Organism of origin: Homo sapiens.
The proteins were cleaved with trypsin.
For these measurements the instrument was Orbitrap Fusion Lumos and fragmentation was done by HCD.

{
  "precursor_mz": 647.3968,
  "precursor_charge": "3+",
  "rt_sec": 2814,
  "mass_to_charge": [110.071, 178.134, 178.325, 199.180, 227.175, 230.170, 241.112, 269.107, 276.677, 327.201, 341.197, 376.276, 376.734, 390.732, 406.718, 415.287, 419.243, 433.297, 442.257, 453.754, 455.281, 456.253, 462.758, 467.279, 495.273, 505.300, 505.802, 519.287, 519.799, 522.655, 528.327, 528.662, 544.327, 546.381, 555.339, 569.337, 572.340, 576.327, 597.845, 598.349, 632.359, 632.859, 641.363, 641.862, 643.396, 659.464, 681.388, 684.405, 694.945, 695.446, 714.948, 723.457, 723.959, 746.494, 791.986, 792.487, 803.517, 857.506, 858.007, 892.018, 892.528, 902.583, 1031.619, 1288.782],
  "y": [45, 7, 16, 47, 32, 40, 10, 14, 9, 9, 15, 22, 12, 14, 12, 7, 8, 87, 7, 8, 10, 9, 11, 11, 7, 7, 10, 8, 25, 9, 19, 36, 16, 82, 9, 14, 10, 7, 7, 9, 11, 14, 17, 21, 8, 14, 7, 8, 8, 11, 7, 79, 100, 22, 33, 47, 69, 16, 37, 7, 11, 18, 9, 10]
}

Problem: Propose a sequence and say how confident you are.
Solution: LLMHGK[+229.1629]EVGSIIGK[+229.1629] (high)

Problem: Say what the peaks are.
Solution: 110.071 [imm. H]; 199.180 [a2]; 227.175 [b2]; 230.170 [cleaved tag]; 241.112 [int. MH-CO]; 269.107 [int. MH]; 376.276 [y1]; 415.287 [y2-H2O]; 433.297 [y2]; 455.281 [b6++]; 467.279 [a4]; 495.273 [b4]; 519.799 [b7++]; 528.327 [y11+++]; 528.662 [y11+++ M+1]; 544.327 [int. GK[+229.1629]E]; 546.381 [y3]; 569.337 [b8++]; 597.845 [b9++]; 598.349 [b9++ M+1]; 632.359 [b10-H2O++]; 632.859 [b10-H2O++ M+1]; 641.363 [b10++]; 641.862 [b10++ M+1]; 643.396 [int. GK[+229.1629]EV]; 659.464 [y4]; 681.388 [int. HGK[+229.1629]E]; 694.945 [y9++]; 695.446 [y9++ M+1]; 714.948 [y10-NH3++]; 723.457 [y10++]; 723.959 [y10++ M+1]; 746.494 [y5]; 791.986 [y11++]; 792.487 [y11++ M+1]; 803.517 [y6]; 857.506 [y12++]; 892.528 [b6-NH3]; 902.583 [y7]; 1031.619 [y8]